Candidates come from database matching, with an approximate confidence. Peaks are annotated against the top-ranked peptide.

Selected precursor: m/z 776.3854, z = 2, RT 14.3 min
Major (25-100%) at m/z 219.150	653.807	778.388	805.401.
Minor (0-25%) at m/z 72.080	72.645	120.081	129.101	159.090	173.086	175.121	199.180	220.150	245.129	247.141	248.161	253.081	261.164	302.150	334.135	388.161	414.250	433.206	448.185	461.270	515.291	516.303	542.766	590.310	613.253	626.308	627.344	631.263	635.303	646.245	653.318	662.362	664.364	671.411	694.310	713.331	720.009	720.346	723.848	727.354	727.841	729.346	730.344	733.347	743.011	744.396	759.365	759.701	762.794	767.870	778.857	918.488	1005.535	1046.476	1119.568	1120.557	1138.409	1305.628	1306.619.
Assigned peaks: y2 +TK (248.161) | y4 +NV (461.270) | y5 +E (590.310) | y7 +SQ (805.401) | y8 +I (918.488) | y9 +S (1005.535) | y10 +N (1119.568) | y12 +GE (1305.628) | y12^2 (653.318) | b2 +VF (247.141) | b4 +GE (433.206) | y1-18 (129.101) | b7-18 (729.346) | b7-17 (730.344) | a2 (219.150) | precursor-17^2 (767.870) | int. FGEN (448.185) | V immonium (72.080) | F immonium (120.081)
Best hit: VFGENSISQENVTK
P(correct): 0.99
PTMs: none
Theoretical neutral mass: 1550.7577 Da
Precursor error: -0.9 ppm
Bond coverage: 8 of 13
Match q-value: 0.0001
From protein: Methylamine utilization protein MauG (MEALZ_2671, G4SY49)
Residues: 152-165
Organism: Methylotuvimicrobium alcaliphilum
Observed mass: 1550.756 Da

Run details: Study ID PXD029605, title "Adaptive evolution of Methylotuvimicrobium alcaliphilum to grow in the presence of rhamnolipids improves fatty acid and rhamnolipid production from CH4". Source organism: Methylotuvimicrobium alcaliphilum 20Z. Proteolysis was carried out with trypsin. Instrument for these spectra: 6550 iFunnel Q-TOF LC/MS.